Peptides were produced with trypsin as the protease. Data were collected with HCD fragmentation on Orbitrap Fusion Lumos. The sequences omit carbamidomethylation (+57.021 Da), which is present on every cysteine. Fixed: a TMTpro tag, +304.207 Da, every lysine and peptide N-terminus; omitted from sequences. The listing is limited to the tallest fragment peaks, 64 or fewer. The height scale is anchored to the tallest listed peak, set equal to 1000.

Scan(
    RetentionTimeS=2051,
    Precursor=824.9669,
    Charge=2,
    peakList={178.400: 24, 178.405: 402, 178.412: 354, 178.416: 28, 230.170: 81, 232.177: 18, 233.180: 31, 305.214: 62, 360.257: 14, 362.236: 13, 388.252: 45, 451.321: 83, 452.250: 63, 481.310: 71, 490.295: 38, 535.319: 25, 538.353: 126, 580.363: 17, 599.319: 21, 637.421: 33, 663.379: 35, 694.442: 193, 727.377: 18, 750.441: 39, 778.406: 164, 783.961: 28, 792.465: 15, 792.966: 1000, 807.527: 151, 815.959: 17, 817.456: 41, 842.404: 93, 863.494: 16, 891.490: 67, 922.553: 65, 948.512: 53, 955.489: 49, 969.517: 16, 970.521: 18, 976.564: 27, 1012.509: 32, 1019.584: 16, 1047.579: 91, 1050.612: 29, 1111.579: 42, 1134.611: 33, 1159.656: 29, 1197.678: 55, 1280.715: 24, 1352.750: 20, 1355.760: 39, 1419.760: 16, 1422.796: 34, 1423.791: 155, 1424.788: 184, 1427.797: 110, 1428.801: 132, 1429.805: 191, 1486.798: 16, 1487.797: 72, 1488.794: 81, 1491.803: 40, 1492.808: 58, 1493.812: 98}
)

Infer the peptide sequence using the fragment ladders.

The precursor, m/z 824.9669 with charge state 2+, has neutral mass 1647.919 Da.

We read the y series from the C-terminus, starting from water plus a proton (19.018):
y1 451.321: +432.303 = K(+304.21)
y2 538.353: +87.032 = S
y3 637.421: +99.068 = V
y4 694.442: +57.021 = G
y5 807.527: +113.085 = L/I
y6 922.553: +115.026 = D
y7 1050.612: +128.059 = Q
y8 1197.678: +147.066 = F
The whole peptide (MH+) lies 451.25 above the last y ion, matching M(+15.99) with the terminal +304.21

We read the b series from the N-terminus, starting from a proton (1.007):
b1 452.250: +451.243 = M(+15.99) with the terminal +304.21
b2 599.319: +147.069 = F
b3 727.377: +128.058 = Q
b4 842.404: +115.027 = D
b5 955.489: +113.085 = L/I
b6 1012.509: +57.020 = G
b7 1111.579: +99.070 = V
What is left from the last b ion to MH+ less water: 519.34 = a gap (could be K(+304.21) + S, in either order)

For the matched peptide, M(ox)FQDIGVSK, the calculated mass is 1647.915 Da. Caveat: nothing in these steps tells L from I.

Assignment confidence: secure
Annotation: 792.966: precursor-64^2, 694.442: y4, 778.406: b4-64, 807.527: y5, 538.353: y2, 842.404: b4, 1047.579: b7-64, 451.321: y1, 891.490: b5-64, 922.553: y6, 452.250: b1, 305.214: intact tag, 1197.678: y8, 948.512: b6-64, 955.489: b5, 1111.579: b7, 663.379: b3-64, 637.421: y3, 1134.611: b8-64, 1012.509: b6, 1050.612: y7, 535.319: b2-64, 599.319: b2, 727.377: b3, 815.959: precursor-18^2